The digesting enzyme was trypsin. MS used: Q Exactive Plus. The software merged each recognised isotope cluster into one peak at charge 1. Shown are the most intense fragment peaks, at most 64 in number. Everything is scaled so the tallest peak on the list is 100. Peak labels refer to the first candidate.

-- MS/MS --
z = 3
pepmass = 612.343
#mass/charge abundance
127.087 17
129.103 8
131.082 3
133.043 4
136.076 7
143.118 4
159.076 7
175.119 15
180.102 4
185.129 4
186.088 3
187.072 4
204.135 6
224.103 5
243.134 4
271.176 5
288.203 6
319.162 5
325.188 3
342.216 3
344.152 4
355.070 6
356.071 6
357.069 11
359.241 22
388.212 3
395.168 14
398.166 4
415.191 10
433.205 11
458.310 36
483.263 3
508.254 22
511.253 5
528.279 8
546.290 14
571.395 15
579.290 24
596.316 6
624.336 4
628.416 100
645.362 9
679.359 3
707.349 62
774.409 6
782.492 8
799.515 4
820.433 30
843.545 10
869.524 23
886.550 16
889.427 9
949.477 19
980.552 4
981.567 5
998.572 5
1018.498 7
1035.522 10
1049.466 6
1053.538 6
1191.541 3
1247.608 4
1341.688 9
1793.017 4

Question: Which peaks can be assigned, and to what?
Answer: 628.42 -> y6; 707.35 -> b7; 458.31 -> y4; 820.43 -> b8; 579.29 -> b6; 869.52 -> y8-NH3; 508.25 -> b5; 359.24 -> y3; 949.48 -> b9; 886.55 -> y8; 571.40 -> y5; 175.12 -> y1; 395.17 -> b4; 782.49 -> y7-NH3; 159.08 -> a2; 1018.50 -> b10-H2O; 288.20 -> y2; 774.41 -> b15^2; 271.18 -> y2-NH3; 998.57 -> y9-NH3; 799.52 -> y7; 1247.61 -> b12-NH3; 187.07 -> b2; 243.13 -> LE internal; 185.13 -> LA internal; 679.36 -> a7; 342.22 -> y3-NH3

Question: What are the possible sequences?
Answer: DAAHLAQLESK[+43.0058]GLVALR
Certainty: 90%

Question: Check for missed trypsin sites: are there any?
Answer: None.

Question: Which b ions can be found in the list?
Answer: b2, b4, b5, b6, b7, b8, b9 and b15.